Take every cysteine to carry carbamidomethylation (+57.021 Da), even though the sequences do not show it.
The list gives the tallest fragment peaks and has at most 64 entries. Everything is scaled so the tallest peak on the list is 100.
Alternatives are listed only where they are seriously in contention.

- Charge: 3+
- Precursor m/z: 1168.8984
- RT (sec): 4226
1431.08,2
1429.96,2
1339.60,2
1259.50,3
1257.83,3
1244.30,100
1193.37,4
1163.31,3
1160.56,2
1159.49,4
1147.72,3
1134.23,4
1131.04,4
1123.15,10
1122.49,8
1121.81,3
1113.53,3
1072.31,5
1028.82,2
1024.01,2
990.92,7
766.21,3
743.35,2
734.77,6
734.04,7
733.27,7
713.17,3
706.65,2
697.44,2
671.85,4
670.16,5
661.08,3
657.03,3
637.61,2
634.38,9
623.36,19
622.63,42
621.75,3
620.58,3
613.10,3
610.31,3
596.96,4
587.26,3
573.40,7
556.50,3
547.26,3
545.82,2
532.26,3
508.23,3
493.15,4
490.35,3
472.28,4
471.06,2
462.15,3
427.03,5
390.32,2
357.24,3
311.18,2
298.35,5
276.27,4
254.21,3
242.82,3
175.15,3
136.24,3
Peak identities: y1 at 175.15, y5 at 547.26, y6 at 634.38, y13^2+ at 622.63, y15 at 1429.96, b4 at 508.23, b6 at 766.21, b11 at 1339.60, b19^2+ at 1131.04, b22^2+ at 1257.83, y4-H2O at 472.28, imm(Y) at 136.24, y15 isotope at 1431.08
Top candidate: TSYREEEPAEFQIDDTYSVPGVGTVVSGTTLR isolated at M+1
Certainty: likely
Precursor neutral mass: 3503.673 Da (M+1 peak)

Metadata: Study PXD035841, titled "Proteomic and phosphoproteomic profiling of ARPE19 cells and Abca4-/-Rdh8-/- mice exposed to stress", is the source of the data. Species listed for the study: Homo sapiens and Mus musculus. Sample conditions: genotype: Abca4-/-Rdh8-/- double knockout; material: retina. Digest: trypsin. Spectra were acquired by HCD fragmentation; the instrument was Orbitrap Fusion Lumos. Fragment m/z values are accurate only to about 0.5.